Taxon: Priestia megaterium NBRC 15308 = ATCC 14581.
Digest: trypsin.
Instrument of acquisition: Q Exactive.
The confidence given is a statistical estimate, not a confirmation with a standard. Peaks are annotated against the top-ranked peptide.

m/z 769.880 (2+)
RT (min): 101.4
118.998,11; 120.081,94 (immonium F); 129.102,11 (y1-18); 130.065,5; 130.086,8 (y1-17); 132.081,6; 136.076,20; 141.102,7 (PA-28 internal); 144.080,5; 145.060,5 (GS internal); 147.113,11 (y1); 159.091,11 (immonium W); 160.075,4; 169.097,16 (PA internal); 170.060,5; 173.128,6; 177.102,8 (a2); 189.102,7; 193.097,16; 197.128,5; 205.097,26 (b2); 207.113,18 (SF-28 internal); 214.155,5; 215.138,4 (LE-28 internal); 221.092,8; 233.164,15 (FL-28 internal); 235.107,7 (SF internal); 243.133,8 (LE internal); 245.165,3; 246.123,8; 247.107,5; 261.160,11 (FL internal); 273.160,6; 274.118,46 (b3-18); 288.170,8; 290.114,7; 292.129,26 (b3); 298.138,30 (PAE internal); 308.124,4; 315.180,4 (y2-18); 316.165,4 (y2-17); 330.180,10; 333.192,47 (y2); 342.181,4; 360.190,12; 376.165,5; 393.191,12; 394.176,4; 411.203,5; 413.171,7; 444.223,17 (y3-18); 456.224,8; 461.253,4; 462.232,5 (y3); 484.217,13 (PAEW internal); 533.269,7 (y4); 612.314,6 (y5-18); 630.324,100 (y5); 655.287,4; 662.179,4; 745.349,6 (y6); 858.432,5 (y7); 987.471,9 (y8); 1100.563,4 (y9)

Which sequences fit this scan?
FGSFLELDPAEWK [very high]

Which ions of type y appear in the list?
y1, y2, y3, y4, y5, y6, y7, y8 and y9.

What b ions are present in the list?
b2 and b3.